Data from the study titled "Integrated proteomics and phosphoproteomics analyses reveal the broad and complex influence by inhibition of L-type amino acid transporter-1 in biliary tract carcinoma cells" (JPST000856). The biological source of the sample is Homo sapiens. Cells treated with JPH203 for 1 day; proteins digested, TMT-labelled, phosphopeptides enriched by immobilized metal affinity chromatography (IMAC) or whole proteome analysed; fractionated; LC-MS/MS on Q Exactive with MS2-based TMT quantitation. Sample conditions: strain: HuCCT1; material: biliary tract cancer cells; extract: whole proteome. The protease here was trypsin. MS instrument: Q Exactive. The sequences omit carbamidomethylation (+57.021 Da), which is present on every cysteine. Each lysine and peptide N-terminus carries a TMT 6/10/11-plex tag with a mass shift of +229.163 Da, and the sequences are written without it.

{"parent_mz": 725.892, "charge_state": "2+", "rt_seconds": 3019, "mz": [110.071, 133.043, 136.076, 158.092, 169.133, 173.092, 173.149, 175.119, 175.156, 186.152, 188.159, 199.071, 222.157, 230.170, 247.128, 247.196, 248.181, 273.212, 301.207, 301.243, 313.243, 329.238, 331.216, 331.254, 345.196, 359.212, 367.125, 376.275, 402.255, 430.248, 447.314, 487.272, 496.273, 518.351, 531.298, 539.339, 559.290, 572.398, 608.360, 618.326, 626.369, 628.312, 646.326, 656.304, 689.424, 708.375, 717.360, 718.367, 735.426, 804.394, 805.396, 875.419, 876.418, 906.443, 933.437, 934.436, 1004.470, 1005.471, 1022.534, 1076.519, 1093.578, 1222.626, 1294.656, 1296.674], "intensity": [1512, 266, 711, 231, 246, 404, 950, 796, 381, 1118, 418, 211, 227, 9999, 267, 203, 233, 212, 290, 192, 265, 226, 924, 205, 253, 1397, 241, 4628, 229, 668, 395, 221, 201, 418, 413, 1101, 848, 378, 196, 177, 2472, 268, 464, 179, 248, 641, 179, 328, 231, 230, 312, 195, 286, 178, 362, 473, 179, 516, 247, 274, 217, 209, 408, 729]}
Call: Q(deam)AESASEAAK
Confidence in the match: 99%
Calculated monoisotopic mass: 1449.7717 Da | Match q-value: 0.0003 | Order taken from the database: none
What each peak is: 230.170 whole tag, 376.275 y1, 359.212 b1, 331.216 a1, 559.290 b3, 430.248 b2, 646.326 b4, 518.351 y3, 531.298 a3, 447.314 y2, 933.437 b7, 628.312 b4-H2O, 804.394 b6, 402.255 a2, 1004.470 b8, 717.360 b5, 618.326 a4